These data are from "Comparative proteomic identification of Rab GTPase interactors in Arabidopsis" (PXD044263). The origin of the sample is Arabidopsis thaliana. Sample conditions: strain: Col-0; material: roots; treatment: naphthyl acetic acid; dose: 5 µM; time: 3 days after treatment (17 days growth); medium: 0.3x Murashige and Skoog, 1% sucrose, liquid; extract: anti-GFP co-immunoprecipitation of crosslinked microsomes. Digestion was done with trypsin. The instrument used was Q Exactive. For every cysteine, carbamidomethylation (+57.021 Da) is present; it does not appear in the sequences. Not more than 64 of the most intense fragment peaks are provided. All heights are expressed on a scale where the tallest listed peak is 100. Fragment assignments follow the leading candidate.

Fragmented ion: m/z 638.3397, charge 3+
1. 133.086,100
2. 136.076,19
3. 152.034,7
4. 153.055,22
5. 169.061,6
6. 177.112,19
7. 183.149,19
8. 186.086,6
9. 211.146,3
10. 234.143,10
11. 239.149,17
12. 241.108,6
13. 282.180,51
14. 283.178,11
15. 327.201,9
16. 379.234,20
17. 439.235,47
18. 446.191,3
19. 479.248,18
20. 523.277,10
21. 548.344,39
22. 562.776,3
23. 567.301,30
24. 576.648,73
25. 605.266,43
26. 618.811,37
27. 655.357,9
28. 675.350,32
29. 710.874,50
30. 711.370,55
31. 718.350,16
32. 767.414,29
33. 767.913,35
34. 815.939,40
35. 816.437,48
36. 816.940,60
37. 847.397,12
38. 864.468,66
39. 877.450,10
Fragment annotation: 169.061 is b2-NH3; 186.086 is b2; 282.180 is internal PLA; 379.234 is internal PPLA; 439.235 is y8(2+); 576.648 is y16(3+); 618.811 is y11(2+); 655.357 is y6-H2O; 675.350 is y12(2+); 710.874 is y13(2+); 711.370 is y13(2+)+i; 767.414 is y14(2+); 767.913 is y14(2+)+i; 815.939 is y15(2+); 816.437 is y15(2+)+i; 816.940 is y15(2+)+2i; 864.468 is y16(2+); 877.450 is y8
What it could be:
1. GQPPLAILMDFGSARPSR	fairly confident
Elemental formula: C84H137N25O24S
Calculated mass: 1911.9989 Da
Mass error: -0.9 ppm
Order taken from the database: G1-Q2, L8-D10, F11-R18